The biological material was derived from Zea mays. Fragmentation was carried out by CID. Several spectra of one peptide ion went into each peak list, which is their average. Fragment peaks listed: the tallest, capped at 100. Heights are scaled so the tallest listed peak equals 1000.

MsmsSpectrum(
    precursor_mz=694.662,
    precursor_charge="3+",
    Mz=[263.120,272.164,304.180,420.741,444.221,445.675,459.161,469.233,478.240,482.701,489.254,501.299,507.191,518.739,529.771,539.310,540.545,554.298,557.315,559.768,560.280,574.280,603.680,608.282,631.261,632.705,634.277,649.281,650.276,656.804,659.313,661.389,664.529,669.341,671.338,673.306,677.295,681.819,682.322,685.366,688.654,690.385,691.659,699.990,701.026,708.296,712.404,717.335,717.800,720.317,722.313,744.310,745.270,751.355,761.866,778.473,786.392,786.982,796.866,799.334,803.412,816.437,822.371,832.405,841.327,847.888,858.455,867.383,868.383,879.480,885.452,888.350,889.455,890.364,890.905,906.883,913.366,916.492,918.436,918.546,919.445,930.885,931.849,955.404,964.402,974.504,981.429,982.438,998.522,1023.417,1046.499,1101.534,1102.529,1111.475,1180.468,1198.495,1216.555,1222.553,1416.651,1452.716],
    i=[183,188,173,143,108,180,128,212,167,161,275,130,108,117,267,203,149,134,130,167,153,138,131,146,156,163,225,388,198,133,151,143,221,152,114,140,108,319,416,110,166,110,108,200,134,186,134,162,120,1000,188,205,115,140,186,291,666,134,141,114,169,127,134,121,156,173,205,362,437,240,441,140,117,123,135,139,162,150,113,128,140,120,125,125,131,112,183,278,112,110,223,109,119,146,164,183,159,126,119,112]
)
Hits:
- SKVEIDNVSENFAC(cam)WQR (0.99)
Modifications: carbamidomethylation on C14
Chemical formula: C89H136N26O30S
Share of listed intensity explained: 35%
Bonds covered: 8 of 16
Stretches of unproven order: S1-I5, D6-N7, S9-E10, W15-R17
Peaks accounted for:
478.240 b9-NH3++
482.701 y7-NH3++
489.254 y3
539.310 b5-H2O
557.315 b5
608.282 b11++
631.261 y4-H2O
649.281 y4
650.276 y4 13C
673.306 b12-NH3++
681.819 b12++
682.322 b12++ 13C
688.654 p-H2O+++
717.335 b13++
720.317 y5
786.392 b7
867.383 y6
885.452 b8
964.402 y7-NH3
981.429 y7
1101.534 b10
1102.529 b10 13C
1180.468 y9-NH3
1416.651 b13-NH3